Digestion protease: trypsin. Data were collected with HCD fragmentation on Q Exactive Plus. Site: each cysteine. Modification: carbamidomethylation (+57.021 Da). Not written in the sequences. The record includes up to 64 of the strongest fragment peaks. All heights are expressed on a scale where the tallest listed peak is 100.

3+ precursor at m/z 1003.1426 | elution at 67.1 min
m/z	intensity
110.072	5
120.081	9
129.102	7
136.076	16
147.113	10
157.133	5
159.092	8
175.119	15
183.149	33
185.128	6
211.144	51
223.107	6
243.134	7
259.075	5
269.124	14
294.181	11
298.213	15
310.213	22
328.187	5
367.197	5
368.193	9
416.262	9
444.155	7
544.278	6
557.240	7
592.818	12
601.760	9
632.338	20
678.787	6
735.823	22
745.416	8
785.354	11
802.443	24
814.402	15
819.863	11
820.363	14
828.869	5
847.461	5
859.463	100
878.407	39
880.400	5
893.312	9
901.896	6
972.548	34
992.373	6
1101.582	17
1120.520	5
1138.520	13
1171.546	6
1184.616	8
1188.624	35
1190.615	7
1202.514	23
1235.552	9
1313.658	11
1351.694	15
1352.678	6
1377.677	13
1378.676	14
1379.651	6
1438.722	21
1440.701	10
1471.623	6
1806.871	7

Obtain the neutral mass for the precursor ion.
3006.406 Da, i.e. (m/z − 1.00728) × 3.

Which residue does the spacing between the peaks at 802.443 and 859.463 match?
A difference of 57.020 is observed; it matches glycine (G), residue mass 57.021.

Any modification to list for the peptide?
Yes. Mods: oxidation on M6.

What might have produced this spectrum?
PLVYNM(ox)SHEDPGNVSYSEIGGLSEQIR (secure)

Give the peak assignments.
110.07 -> immonium H; 136.08 -> immonium Y; 175.12 -> y1; 183.15 -> a2; 211.14 -> b2; 243.13 -> int EI; 269.12 -> int PGN; 310.21 -> b3; 368.19 -> int PGNV; 416.26 -> y3; 601.76 -> b10^2; 632.34 -> y5; 735.82 -> b13^2; 745.42 -> y6; 785.35 -> b14^2; 802.44 -> y7; 819.86 -> b15-H2O^2; 820.36 -> b15-NH3^2; 828.87 -> b15^2; 859.46 -> y8; 901.90 -> b16-NH3^2; 972.55 -> y9; 1101.58 -> y10; 1138.52 -> b10-CH4SO; 1188.62 -> y11; 1202.51 -> b10; 1351.69 -> y12; 1438.72 -> y13

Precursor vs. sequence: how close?
Calc. m/z 1003.1416, error +1.0 ppm.

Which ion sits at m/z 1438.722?
The signal at m/z 1438.722 is annotated y13: the last 13 residues (SYSEIGGLSEQIR), charge 1+.